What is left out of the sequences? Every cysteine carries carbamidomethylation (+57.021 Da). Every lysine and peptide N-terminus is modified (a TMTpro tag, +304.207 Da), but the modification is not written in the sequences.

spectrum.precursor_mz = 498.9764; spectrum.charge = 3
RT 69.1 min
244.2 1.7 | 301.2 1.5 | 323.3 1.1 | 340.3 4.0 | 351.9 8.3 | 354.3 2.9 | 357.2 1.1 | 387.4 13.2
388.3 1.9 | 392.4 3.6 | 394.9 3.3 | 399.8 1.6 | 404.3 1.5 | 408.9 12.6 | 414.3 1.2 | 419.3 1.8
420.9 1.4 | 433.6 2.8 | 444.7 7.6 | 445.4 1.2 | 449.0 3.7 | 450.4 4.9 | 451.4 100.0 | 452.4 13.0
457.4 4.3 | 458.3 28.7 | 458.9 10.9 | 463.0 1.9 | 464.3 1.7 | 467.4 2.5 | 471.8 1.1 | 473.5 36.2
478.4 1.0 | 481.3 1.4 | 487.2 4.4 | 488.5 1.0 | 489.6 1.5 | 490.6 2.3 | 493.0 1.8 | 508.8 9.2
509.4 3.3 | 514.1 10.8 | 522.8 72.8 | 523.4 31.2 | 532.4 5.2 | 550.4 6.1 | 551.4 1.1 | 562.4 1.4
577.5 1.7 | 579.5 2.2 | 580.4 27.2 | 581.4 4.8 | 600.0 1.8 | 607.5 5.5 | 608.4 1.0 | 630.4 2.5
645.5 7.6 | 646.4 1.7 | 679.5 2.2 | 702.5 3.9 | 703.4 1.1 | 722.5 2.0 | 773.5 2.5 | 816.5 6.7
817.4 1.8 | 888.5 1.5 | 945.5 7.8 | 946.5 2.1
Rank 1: VQIGADGVK, 0.99
Modified residues: only the fixed ones; Monoisotopic mass: 1493.9063 Da; Error: +0.7 ppm; Explained intensity: 56%; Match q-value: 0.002; From protein: AHNAK nucleoprotein (Ahnak, A0ABK0LFP9); Precursor neutral mass: 1493.907 Da; Stretches of unproven order: V1-I3
Identified fragments: 451.4 is y1+; 550.4 is y2+; 607.5 is y3+; 645.5 is b3+; 702.5 is b4+; 351.9 is b4++; 773.5 is b5+; 387.4 is b5++; 945.5 is b7+; 473.5 is b7++; 522.8 is b8++; 514.1 is b8-H2O++; 452.4 is y1+ M+1; 551.4 is y2+ M+1; 608.4 is y3+ M+1; 646.4 is b3+ M+1; 703.4 is b4+ M+1

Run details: Sample: Rattus norvegicus. Recorded for this sample: material: neurointermediate lobe of pituitary; strain: Sprague Dawley; fraction: 10. Digestion of the proteins employed trypsin. Acquisition details: instrument Orbitrap Fusion Lumos, fragmentation CID. The fragment scans are low resolution (about ±0.5 m/z).